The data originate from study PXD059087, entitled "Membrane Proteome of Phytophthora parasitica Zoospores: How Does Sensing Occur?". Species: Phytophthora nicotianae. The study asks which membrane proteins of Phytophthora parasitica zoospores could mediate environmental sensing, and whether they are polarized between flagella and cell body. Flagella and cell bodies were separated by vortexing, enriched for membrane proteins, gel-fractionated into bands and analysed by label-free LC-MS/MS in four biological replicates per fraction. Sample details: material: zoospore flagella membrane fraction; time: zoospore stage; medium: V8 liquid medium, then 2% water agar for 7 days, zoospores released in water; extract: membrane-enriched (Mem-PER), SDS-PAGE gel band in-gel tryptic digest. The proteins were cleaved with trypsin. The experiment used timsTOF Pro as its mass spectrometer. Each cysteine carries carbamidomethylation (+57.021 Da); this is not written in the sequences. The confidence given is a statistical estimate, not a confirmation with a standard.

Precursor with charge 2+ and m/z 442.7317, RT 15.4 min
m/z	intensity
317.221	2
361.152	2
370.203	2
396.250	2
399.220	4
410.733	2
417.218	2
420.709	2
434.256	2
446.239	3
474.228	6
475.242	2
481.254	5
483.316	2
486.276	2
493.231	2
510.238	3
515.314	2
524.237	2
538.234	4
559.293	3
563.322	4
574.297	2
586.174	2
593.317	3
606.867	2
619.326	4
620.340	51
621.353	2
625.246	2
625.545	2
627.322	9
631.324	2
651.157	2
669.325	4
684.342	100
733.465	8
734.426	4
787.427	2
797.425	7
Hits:
1. SLGM[+15.9949]YGLK (probable)
Modifications: oxidation on M4; Chemical formula: C39H65N9O12S; Monoisotopic mass: 883.4473 Da; Precursor error: +1.7 ppm; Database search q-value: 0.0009; Order not shown by the fragments: M4-Y5, G6-K8
Annotation: y_3+ at 317.22; y_7++ at 399.22; p-CH4SO++ at 410.73; y_5-CH4SO+ at 563.32; y_5+ at 627.32; y_6+ at 684.34; y_7+ at 797.43